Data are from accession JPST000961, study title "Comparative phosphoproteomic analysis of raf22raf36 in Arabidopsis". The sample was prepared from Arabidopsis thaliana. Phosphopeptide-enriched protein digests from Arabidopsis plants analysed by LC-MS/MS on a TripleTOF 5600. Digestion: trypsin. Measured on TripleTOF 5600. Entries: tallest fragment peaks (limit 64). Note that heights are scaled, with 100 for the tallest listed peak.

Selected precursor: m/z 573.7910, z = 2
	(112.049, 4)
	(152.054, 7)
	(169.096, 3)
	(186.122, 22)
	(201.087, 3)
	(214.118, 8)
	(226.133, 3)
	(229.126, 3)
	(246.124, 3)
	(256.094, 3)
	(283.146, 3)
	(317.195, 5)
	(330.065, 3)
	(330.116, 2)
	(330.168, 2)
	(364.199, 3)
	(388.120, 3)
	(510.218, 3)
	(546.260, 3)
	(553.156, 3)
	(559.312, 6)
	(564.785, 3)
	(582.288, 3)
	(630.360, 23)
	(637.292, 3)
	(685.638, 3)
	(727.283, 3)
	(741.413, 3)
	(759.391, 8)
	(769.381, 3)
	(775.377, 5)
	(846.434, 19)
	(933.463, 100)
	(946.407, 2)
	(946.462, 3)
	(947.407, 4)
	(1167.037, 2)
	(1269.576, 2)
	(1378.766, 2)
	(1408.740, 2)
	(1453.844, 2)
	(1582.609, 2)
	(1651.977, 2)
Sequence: NVSSEALEAAR
Confidence in the match: almost certain, 99%
Mods: none | Chemical formula: C46H79N15O19 | Calculated mass: 1145.5677 Da | Precursor error: -0.2 ppm | Matched intensity: 69% | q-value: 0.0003 | Neutral mass: 1145.567 Da | Residues the ladder does not order: N1-V2, L7-E8, A9-R11
Fragment ions: 317.195 [y3], 559.312 [y5], 630.360 [y6], 759.391 [y7], 846.434 [y8], 933.463 [y9], 214.118 [b2], 229.126 [y2-NH3], 283.146 [b3-H2O], 186.122 [a2], 564.785 [prec-H2O²⁺], 201.087 [int EA]